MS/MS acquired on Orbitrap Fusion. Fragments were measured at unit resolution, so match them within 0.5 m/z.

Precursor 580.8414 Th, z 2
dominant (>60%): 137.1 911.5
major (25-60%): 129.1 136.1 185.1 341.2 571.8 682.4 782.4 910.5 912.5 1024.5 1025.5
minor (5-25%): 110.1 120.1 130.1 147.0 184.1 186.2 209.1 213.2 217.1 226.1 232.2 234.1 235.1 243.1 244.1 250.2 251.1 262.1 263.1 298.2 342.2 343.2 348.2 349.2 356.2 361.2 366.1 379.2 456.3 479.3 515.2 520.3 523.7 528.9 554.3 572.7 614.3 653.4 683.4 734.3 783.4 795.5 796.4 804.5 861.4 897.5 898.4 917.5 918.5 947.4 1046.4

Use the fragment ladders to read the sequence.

Since the precursor at m/z 580.8414 has charge 2+, its neutral mass is 1159.668 Da.

y series, C-terminal residue first, counted from water plus a proton (19.018):
y ion 185.1: +166.1 = a gap that this step does not resolve
y ion 298.2: +113.1 = L/I
y ion 554.3: +256.1 = perhaps K/Q + K/Q
y ion 653.4: +99.1 = V
y ion 782.4: +129.0 = E
y ion 911.5: +129.1 = E
y ion 1024.5: +113.0 = L/I
Remainder from the last y ion to MH+: 136.2 = a gap that this step does not resolve

The b ladder begins at 1.007 (a proton) and is read from the N-terminus:
b ion 250.2: +249.2 = a gap that this step does not resolve
b ion 379.2: +129.0 = E

The steps fix [gap 136.2]LEEV[gap 256.1]L[gap 166.1], where a mass stands for residues that they leave open. L is written for L/I.

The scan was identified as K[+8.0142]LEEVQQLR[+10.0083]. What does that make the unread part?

K[+8.0142] weighs 136.109, for the gap of 136.2.
QQ weighs 256.117, for the gap of 256.1.
R[+10.0083] weighs 166.109, for the gap of 166.1.
Calculated mass 1159.668 Da; observed 1159.668 Da.

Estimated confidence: very high, 99%
Peak labels: 185.1 (y1); 232.2 (b2-H2O); 250.2 (b2); 298.2 (y2); 361.2 (b3-H2O); 379.2 (b3); 456.3 (y7^2+); 554.3 (y4); 571.8 (p-H2O^2+); 653.4 (y5); 782.4 (y6); 783.4 (y6 iso1); 911.5 (y7); 912.5 (y7 iso1); 1024.5 (y8); 1025.5 (y8 iso1)